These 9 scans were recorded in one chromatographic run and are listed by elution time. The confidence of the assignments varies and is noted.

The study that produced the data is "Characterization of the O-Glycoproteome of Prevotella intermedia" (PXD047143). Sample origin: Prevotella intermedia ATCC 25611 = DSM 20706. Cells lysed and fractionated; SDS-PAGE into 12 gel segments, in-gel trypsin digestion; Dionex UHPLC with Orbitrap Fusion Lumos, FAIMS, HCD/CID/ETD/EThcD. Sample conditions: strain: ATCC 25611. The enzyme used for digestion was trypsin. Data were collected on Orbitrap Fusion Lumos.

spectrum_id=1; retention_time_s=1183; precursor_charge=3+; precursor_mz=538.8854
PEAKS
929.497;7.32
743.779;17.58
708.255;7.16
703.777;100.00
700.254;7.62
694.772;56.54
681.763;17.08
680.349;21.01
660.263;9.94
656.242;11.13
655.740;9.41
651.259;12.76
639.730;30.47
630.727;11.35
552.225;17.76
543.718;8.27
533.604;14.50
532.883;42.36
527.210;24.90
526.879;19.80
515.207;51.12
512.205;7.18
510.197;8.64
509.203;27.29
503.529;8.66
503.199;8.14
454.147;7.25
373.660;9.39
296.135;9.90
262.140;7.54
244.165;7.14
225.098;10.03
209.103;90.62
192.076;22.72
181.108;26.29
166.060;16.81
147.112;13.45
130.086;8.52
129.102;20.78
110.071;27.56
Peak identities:
147.112 y1
552.225 y10(2+)
660.263 y12(2+)
703.777 y13(2+)
515.207 y14(3+)
209.103 b2
296.135 b3
512.205 b5
454.147 b8(2+)
655.740 b12(2+)
129.102 y1-H2O
130.086 y1-NH3
543.718 y10-NH3(2+)
651.259 y12-H2O(2+)
694.772 y13-H2O(2+)
181.108 a2
532.883 precursor-H2O(3+)
225.098 int(HS)
110.071 imm. H
656.242 b12(2+) isotope
Candidates:
- AHSTDNQDQAFGASK, carrying a calcium ion in place of two protons (+37.947 Da) at an undetermined site, 0.40
- anything else, 0.60

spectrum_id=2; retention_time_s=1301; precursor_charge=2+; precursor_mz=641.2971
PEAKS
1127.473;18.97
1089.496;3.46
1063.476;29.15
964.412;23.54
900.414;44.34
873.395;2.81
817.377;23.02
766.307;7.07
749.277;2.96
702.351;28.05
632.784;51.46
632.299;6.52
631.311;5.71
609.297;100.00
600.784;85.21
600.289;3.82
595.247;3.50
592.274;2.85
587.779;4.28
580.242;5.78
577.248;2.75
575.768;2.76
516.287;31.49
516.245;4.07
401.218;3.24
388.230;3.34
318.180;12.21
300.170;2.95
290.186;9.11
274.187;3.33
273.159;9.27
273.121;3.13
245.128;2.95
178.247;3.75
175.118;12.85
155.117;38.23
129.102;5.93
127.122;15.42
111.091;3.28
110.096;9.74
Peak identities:
175.118 y1
274.187 y2
388.230 y3
516.287 y4
631.311 y5
702.351 y6
817.377 y7
964.412 y8
1127.473 y9
155.117 b1
318.180 b2
580.242 b4
766.307 b6
900.414 y8-CH4SO
1063.476 y9-CH4SO
300.170 b2-H2O
401.218 b3-CH4SO
516.245 b4-CH4SO
749.277 b6-NH3
127.122 a1
290.186 a2
609.297 precursor-CH4SO(2+)
632.784 precursor-NH3(2+)
Candidates:
- (+26.02)-KYM(+15.99)DADQNVR, 0.90
Modified residues: an acetaldehyde adduct on the N-terminus and oxidation on M3
Monoisotopic mass: 1280.5819 Da

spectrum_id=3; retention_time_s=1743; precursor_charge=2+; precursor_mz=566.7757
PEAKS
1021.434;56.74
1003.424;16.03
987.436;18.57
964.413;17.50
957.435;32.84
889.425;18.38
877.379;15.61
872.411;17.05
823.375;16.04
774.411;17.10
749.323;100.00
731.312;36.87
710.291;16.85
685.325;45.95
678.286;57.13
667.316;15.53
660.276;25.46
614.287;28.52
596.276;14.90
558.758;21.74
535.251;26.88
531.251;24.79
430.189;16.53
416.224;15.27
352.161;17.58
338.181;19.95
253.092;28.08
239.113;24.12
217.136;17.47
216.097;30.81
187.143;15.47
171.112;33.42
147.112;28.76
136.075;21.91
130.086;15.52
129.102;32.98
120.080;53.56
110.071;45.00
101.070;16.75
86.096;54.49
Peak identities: nothing assigned
Candidates: no reliable match

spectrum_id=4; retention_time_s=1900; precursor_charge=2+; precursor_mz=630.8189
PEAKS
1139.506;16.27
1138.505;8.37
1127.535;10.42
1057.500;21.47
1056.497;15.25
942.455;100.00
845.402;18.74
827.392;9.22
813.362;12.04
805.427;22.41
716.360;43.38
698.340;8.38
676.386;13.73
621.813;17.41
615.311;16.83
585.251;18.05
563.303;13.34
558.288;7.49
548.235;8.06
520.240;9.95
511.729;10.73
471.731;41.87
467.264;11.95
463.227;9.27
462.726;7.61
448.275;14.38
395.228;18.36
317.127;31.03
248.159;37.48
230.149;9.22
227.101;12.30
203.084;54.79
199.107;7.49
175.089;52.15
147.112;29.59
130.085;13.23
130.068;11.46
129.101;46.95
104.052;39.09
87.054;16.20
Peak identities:
147.112 y1
248.159 y2
448.275 y4
563.303 y5
676.386 y6
805.427 y7
467.264 y8(2+)
585.251 b5
698.340 b6
813.362 b7
129.101 y1-H2O
130.085 y1-NH3
230.149 y2-H2O
621.813 precursor-H2O(2+)
Candidates:
- (-18.01)-ESEKEIDSLTK, 0.65
- anything else, 0.35

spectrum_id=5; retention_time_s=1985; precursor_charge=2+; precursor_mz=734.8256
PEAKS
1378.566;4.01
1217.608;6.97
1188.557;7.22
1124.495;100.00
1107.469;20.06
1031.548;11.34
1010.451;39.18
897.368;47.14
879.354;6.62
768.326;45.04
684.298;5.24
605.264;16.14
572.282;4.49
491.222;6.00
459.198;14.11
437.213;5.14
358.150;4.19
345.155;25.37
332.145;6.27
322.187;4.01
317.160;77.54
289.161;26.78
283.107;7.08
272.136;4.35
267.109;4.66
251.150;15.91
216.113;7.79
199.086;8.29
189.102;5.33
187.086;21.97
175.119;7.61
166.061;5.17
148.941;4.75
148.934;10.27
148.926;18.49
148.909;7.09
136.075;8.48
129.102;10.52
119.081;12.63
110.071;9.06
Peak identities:
175.119 y1
289.161 y2
491.222 y4
605.264 y5
768.326 y6
897.368 y7
1010.451 y8
1124.495 y9
345.155 b2
459.198 b3
572.282 b4
272.136 y2-NH3
879.354 y7-H2O
1107.469 y9-NH3
684.298 b5-NH3
317.160 a2
136.075 imm. Y
Candidates:
- (+57.02)-TWNLEYNSDNR, 0.60
- anything else, 0.40

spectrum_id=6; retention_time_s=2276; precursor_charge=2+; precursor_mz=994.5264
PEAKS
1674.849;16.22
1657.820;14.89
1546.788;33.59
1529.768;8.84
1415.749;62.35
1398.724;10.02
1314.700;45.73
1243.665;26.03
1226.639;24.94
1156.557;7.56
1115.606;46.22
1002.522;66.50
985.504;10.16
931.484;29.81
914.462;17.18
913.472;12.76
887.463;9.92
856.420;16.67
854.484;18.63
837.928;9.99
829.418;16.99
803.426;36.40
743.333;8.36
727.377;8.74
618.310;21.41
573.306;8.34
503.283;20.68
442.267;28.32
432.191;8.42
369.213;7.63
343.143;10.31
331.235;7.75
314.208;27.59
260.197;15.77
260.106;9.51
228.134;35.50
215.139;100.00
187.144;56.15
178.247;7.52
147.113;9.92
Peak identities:
147.113 y1
260.197 y2
503.283 y4
618.310 y5
803.426 y6
931.484 y7
1002.522 y8
1115.606 y9
1243.665 y10
1314.700 y11
1415.749 y12
1546.788 y13
1674.849 y14
837.928 y14(2+)
887.463 y15(2+)
215.139 b2
314.208 b3
442.267 b4
573.306 b5
913.472 y7-H2O
914.462 y7-NH3
1226.639 y10-NH3
1398.724 y12-NH3
1529.768 y13-NH3
1657.820 y14-NH3
829.418 y14-NH3(2+)
727.377 b7-H2O
856.420 b8-NH3
187.144 a2
228.134 int(VQ)
260.106 int(QM)
432.191 int(QMTA)
Candidates:
- TLVQMTAQLAQK(+57.02)DNELK, 0.90
Modified residues: carbamidomethylation on K12
Monoisotopic mass: 1987.0408 Da

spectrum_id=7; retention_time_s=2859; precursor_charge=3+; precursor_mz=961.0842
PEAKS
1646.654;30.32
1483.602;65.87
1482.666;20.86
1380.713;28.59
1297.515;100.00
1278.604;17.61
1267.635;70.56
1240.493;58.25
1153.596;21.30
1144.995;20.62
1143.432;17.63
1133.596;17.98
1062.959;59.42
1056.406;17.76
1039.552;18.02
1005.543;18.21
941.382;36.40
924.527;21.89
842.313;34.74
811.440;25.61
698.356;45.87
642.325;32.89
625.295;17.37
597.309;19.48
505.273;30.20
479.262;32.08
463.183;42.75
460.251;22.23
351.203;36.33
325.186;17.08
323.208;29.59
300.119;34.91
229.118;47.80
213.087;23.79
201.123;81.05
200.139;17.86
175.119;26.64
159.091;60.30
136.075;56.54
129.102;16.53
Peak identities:
175.119 y1
505.273 y4
842.313 y6
941.382 y7
1056.406 y8
1143.432 y9
1240.493 y10
1297.515 y11
1483.602 y12
1646.654 y13
1062.959 y18(2+)
213.087 b2-H2O
300.119 b3-H2O
463.183 b4-H2O
325.186 int(PVQ)
351.203 int(PGPV)
479.262 int(PGPVQ)
642.325 int(PGPVQY)
136.075 imm. Y
159.091 imm. W
Candidates:
- ETSYIYPGPVQYWGPSDVC(+119.00)DQTTR, 0.40
- anything else, 0.60

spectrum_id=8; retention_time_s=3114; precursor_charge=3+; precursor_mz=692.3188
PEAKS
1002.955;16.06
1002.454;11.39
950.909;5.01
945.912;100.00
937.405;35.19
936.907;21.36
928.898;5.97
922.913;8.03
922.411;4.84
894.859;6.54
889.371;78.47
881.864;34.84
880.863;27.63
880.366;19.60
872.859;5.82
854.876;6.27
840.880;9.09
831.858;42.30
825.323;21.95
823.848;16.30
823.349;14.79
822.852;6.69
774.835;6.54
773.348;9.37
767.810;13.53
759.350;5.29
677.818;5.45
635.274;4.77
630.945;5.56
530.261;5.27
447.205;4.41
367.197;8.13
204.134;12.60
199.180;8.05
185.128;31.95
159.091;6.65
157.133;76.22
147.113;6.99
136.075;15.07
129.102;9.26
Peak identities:
147.113 y1
204.134 y2
367.197 y3
530.261 y4
774.835 y12(2+)
831.858 y13(2+)
889.371 y14(2+)
945.912 y15(2+)
630.945 y15(3+)
1002.454 y16(2+)
185.128 b2
129.102 y1-H2O
822.852 y13-H2O(2+)
823.349 y13-NH3(2+)
880.366 y14-H2O(2+)
880.863 y14-NH3(2+)
936.907 y15-H2O(2+)
937.405 y15-NH3(2+)
157.133 a2
136.075 imm. Y
823.848 y13-NH3(2+) isotope
1002.955 y16(2+) isotope
Candidates:
- ALIDNLNENSFLYYYGK plus a calcium ion in place of two protons (+37.947 Da), site not determined, 0.90

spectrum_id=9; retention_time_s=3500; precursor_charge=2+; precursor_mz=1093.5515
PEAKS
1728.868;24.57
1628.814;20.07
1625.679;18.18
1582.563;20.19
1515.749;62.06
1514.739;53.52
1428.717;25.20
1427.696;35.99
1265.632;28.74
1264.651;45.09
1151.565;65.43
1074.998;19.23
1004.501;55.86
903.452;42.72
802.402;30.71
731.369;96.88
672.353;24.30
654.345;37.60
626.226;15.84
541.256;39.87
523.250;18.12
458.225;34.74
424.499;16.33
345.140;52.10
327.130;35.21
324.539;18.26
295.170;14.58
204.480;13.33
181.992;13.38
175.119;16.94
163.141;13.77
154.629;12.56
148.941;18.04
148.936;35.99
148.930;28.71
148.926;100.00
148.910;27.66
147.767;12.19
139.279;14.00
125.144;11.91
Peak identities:
175.119 y1
731.369 y7
802.402 y8
903.452 y9
1004.501 y10
1151.565 y11
1264.651 y12
1427.696 y13
1514.739 y14
1728.868 y16
345.140 b3
458.225 b4
672.353 b6
327.130 b3-H2O
541.256 b5-H2O
654.345 b6-H2O
1265.632 b11-H2O
1515.749 y14 isotope
Candidates:
- (+42.01)-TSNITLSYLFTTAPAATESR, 0.80
- anything else, 0.20